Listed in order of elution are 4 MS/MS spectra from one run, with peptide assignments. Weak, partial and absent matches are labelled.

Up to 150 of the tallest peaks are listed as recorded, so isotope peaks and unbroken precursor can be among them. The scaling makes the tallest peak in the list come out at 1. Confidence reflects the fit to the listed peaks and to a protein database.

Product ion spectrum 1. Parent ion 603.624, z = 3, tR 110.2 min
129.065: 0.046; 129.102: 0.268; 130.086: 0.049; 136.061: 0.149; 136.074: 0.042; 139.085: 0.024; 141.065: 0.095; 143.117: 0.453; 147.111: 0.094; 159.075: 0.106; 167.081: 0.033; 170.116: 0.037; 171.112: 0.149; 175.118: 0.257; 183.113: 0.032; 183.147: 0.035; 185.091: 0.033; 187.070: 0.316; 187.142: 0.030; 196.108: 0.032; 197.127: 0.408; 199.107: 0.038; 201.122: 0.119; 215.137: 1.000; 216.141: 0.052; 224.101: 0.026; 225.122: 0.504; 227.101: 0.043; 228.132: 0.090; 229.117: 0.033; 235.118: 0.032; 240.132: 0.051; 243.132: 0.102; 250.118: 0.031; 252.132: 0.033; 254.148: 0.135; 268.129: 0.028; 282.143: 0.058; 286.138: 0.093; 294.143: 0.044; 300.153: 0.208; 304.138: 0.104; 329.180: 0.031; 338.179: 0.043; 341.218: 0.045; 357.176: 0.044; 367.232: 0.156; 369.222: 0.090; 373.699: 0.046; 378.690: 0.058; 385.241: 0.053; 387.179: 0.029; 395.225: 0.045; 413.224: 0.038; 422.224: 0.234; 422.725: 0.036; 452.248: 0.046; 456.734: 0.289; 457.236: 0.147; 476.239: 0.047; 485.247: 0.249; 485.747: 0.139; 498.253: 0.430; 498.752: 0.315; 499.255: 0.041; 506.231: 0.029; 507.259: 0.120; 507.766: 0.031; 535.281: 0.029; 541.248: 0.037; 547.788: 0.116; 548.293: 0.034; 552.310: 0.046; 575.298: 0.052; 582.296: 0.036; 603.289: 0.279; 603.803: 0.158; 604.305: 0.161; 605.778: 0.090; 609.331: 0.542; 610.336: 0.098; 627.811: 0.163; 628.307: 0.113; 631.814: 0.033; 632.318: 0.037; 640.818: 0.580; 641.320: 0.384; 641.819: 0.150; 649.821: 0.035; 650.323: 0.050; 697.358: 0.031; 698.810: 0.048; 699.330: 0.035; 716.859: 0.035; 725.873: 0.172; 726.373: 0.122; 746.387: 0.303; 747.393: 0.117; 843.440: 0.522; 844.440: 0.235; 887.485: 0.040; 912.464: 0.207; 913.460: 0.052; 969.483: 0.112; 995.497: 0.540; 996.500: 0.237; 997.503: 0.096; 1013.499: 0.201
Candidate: ELGLGEVTS(ph)PHGTLYR - 99%
Share of listed intensity explained: 51%
Explained peaks: 136.074 (imm(Y)) | 141.065 (internal-GT-H2O) | 143.117 (internal-LG-CO) | 159.075 (internal-GT) | 171.112 (internal-LG) | 175.118 (y1) | 183.113 (internal-VT-H2O) | 187.070 (internal-GE) | 201.122 (internal-VT) | 215.137 (a2) | 216.141 (a2 isotope) | 225.122 (b2-H2O) | 228.132 (internal-GLG) | 229.117 (internal-EV) | 235.118 (internal-PH) | 243.132 (b2) | 268.129 (internal-GEV-H2O) | 282.143 (b3-H2O) | 286.138 (internal-GEV) | 300.153 (b3) | 338.179 (y2) | 341.218 (internal-LGLG) | 357.176 (internal-GLGE) | 373.699 (y6 2+) | 395.225 (b4-H2O) | 422.224 (y7 2+) | 422.725 (y7 2+ isotope) | 452.248 (b5-H2O) | 456.734 (y8-H3PO4 2+) | 457.236 (y8-H3PO4 2+ isotope) | 507.259 (y9-H3PO4 2+) | 535.281 (y4-NH3) | 552.310 (y4) | 605.778 (y10 2+) | 609.331 (y5) | 610.336 (y5 isotope) | 649.821 (y12-H3PO4 2+) | 650.323 (y12-H3PO4 2+ isotope) | 698.810 (y12 2+) | 746.387 (y6) | 747.393 (y6 isotope) | 843.440 (y7) | 844.440 (y7 isotope) | 912.464 (y8-H3PO4) | 913.460 (y8-H3PO4 isotope) | 1013.499 (y9-H3PO4)

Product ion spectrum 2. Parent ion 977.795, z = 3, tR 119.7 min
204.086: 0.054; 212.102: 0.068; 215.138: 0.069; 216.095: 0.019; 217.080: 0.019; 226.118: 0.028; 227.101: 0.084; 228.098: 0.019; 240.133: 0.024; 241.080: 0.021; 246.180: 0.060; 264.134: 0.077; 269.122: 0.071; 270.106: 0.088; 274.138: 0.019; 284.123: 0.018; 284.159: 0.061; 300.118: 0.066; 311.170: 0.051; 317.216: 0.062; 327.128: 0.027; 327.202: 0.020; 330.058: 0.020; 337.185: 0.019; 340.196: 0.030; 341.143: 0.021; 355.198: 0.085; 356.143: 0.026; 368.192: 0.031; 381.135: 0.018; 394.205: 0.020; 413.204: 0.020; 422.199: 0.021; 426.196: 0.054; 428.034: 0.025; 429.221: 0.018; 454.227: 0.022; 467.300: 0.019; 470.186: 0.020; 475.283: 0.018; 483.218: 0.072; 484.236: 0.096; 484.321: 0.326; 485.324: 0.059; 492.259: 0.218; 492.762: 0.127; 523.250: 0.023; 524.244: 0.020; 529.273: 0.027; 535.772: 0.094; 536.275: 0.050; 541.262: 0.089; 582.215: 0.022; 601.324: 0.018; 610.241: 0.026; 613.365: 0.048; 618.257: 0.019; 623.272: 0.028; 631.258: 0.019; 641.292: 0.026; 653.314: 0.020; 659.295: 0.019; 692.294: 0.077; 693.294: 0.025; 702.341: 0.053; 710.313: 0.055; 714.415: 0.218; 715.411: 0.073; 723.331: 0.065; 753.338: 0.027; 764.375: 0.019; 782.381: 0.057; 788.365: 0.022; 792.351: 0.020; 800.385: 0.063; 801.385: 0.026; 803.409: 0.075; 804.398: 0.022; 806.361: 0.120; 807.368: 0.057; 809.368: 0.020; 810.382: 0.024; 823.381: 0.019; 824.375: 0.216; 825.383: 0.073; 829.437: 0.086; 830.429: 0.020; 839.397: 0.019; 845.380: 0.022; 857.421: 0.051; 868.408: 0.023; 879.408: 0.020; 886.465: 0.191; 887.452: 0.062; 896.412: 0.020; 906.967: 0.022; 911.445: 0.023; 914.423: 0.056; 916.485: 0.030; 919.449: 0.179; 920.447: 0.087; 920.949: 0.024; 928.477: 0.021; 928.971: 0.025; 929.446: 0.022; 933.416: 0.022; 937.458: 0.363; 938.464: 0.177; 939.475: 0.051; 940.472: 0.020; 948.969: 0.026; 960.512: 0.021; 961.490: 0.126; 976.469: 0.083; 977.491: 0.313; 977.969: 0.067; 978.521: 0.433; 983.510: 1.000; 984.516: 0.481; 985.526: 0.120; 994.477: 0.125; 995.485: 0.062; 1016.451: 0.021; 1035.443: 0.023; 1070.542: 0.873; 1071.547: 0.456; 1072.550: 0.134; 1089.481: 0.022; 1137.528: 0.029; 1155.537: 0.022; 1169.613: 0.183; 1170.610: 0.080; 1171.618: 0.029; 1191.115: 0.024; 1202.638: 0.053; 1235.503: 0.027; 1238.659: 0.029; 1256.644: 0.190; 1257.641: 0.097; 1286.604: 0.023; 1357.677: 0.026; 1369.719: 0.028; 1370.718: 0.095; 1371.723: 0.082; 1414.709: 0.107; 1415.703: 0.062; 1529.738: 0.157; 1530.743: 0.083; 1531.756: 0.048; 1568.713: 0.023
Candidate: TLS(ph)AEGPDALGPNVDGTSVSPGDTEPVIR - 85% / T(ph)LSAEGPDALGPNVDGTSVSPGDTEPVIR - 10%
Too few site-determining ions to place the modification firmly.
Share of listed intensity explained: 65%
Explained peaks for the first candidate: 212.102 (internal-PN) | 215.138 (b2) | 217.080 (internal-DT) | 227.101 (internal-EP) | 269.122 (internal-GPN) | 270.106 (internal-GPD) | 274.138 (internal-SVS) | 284.123 (internal-EGP) | 284.159 (b3-H3PO4) | 311.170 (internal-PNV) | 341.143 (internal-GPDA) | 355.198 (b4-H3PO4) | 368.192 (internal-GPNV) | 426.196 (internal-PNVD) | 454.227 (internal-PDALG) | 467.300 (y4-NH3) | 483.218 (internal-PNVDG) | 484.236 (b5-H3PO4) | 484.321 (y4) | 485.324 (y4 isotope) | 492.259 (y9 2+) | 492.762 (y9 2+ isotope) | 535.772 (y10 2+) | 536.275 (y10 2+ isotope) | 541.262 (b6-H3PO4) | 582.215 (b5) | 613.365 (y5) | 714.415 (y6) | 753.338 (b8-H3PO4) | 824.375 (b9-H3PO4) | 825.383 (b9-H3PO4 isotope) | 829.437 (y7) | 886.465 (y8) | 911.445 (y18-H2O 2+) | 937.458 (b10-H3PO4) | 938.464 (b10-H3PO4 isotope) | 939.475 (b10-H3PO4 2nd isotope) | 940.472 (b10-H3PO4 3rd isotope) | 948.969 (y19 2+) | 983.510 (y9) | 984.516 (y9 isotope) | 985.526 (y9 2nd isotope) | 994.477 (b11-H3PO4) | 995.485 (b11-H3PO4 isotope) | 1035.443 (b10) | 1070.542 (y10) | 1071.547 (y10 isotope) | 1072.550 (y10 2nd isotope) | 1169.613 (y11) | 1170.610 (y11 isotope) | 1171.618 (y11 2nd isotope) | 1256.644 (y12) | 1257.641 (y12 isotope) | 1357.677 (y13) | 1414.709 (y14) | 1415.703 (y14 isotope) | 1529.738 (y15) | 1530.743 (y15 isotope) | 1531.756 (y15 2nd isotope)

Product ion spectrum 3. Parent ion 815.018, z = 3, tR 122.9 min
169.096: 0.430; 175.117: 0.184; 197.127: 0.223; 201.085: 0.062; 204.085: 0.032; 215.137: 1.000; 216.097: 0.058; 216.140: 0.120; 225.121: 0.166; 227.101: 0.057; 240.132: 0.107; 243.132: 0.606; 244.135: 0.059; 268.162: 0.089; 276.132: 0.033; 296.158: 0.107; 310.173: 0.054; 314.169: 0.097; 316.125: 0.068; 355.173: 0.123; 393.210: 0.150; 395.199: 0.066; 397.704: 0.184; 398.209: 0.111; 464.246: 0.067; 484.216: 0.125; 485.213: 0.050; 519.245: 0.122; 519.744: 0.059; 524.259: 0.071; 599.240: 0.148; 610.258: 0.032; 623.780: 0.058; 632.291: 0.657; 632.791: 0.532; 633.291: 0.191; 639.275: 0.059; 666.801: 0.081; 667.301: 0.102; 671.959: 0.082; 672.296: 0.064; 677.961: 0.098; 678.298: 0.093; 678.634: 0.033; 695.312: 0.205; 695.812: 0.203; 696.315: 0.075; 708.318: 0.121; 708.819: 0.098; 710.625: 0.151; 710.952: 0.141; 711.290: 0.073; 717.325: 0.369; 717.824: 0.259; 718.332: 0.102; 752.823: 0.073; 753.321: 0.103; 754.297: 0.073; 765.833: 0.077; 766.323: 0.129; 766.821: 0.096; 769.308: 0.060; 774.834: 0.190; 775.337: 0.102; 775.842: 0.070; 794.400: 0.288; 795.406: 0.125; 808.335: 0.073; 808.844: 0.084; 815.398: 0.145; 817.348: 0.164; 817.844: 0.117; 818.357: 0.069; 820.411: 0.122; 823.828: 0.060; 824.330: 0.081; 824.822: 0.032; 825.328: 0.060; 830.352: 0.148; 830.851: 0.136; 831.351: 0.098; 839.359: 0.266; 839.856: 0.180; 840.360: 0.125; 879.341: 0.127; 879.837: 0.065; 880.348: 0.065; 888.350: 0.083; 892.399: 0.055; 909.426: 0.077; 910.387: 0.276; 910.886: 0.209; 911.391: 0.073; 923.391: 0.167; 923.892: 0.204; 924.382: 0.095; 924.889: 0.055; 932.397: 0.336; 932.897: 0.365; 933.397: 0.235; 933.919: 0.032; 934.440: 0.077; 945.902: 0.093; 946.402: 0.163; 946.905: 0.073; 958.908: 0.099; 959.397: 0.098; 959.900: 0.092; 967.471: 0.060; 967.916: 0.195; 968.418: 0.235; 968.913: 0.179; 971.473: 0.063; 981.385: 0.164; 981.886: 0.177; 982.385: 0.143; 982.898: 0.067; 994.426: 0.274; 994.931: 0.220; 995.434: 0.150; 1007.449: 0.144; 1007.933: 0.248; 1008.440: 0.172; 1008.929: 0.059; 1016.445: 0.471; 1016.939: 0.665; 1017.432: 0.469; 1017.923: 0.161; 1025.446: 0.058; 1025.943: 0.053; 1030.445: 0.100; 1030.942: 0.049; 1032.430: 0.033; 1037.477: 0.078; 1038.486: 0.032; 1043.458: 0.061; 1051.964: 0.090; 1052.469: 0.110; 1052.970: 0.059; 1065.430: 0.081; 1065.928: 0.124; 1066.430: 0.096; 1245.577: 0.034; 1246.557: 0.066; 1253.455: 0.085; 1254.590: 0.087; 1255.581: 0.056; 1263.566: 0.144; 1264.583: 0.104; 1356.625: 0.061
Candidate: ELAPAWEDTS(ph)PEQDNRYWR - 99%
Share of listed intensity explained: 63%
Explained peaks: 169.096 (internal-AP) | 175.117 (y1) | 215.137 (a2) | 216.140 (a2 isotope) | 225.121 (b2-H2O) | 227.101 (internal-PE) | 240.132 (internal-APA) | 243.132 (b2) | 244.135 (b2 isotope) | 296.158 (b3-H2O) | 314.169 (b3) | 316.125 (internal-WE) | 355.173 (internal-PAW) | 393.210 (b4-H2O) | 397.704 (y5 2+) | 398.209 (y5 2+ isotope) | 464.246 (b5-H2O) | 484.216 (internal-PAWE) | 519.245 (y7 2+) | 519.744 (y7 2+ isotope) | 524.259 (y3) | 599.240 (internal-PAWED) | 623.780 (y9-NH3 2+) | 632.291 (y9 2+) | 632.791 (y9 2+ isotope) | 633.291 (y9 2+ 2nd isotope) | 666.801 (y10-H3PO4 2+) | 667.301 (y10-H3PO4 2+ isotope) | 710.625 (y16 3+) | 717.325 (y11-H3PO4 2+) | 717.824 (y11-H3PO4 2+ isotope) | 718.332 (y11-H3PO4 2+ 2nd isotope) | 766.323 (y11 2+) | 766.821 (y11 2+ isotope) | 774.834 (y12-H3PO4 2+) | 775.337 (y12-H3PO4 2+ isotope) | 775.842 (y12-H3PO4 2+ 2nd isotope) | 794.400 (y5) | 795.406 (y5 isotope) | 823.828 (y12 2+) | 824.330 (y12 2+ isotope) | 839.359 (y13-H3PO4 2+) | 839.856 (y13-H3PO4 2+ isotope) | 840.360 (y13-H3PO4 2+ 2nd isotope) | 879.341 (y13-H2O 2+) | 879.837 (y13-H2O 2+ isotope) | 888.350 (y13 2+) | 892.399 (y6-NH3) | 909.426 (y6) | 932.397 (y14-H3PO4 2+) | 932.897 (y14-H3PO4 2+ isotope) | 933.397 (y14-H3PO4 2+ 2nd isotope) | 967.916 (y15-H3PO4 2+) | 968.418 (y15-H3PO4 2+ isotope) | 968.913 (y15-H3PO4 2+ 2nd isotope) | 981.385 (y14 2+) | 981.886 (y14 2+ isotope) | 982.385 (y14 2+ 2nd isotope) | 1016.445 (y16-H3PO4 2+) | 1016.939 (y16-H3PO4 2+ isotope) | 1017.432 (y16-H3PO4 2+ 2nd isotope) | 1037.477 (y7) | 1038.486 (y7 isotope) | 1051.964 (y17-H3PO4 2+) | 1052.469 (y17-H3PO4 2+ isotope) | 1052.970 (y17-H3PO4 2+ 2nd isotope) | 1065.430 (y16 2+) | 1065.928 (y16 2+ isotope) | 1066.430 (y16 2+ 2nd isotope) | 1245.577 (y9-H2O) | 1246.557 (y9-NH3) | 1263.566 (y9)

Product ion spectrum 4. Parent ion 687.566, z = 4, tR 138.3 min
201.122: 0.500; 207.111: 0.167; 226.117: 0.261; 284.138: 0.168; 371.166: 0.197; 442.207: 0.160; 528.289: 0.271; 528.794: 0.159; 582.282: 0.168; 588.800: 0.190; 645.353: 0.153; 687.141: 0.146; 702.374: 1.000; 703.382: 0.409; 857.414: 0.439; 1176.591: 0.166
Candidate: SPWASDFKDFQESS(ph)PQKGLEVER - 40% / SPWASDFKDFQES(ph)SPQKGLEVER - 15% / something unlisted - 45%
Too few site-determining ions to place the modification firmly.
Explained peaks for the first candidate: 226.117 (internal-PQ) | 284.138 (internal-PW) | 371.166 (b3) | 442.207 (b4) | 528.289 (y9 2+) | 528.794 (y9 2+ isotope) | 645.353 (y5) | 702.374 (y6) | 703.382 (y6 isotope)

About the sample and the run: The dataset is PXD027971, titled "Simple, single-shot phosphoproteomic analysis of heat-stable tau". The study's record names Macaca mulatta and Rattus norvegicus. Experimental condition: material: dorsolateral prefrontal cortex; time: 25.3 years of age; age group: aged; extract: heat-stable fraction, TiO2 phosphopeptide enrichment. The peptides come from proteins digested with trypsin. Analysis was carried out on Q Exactive.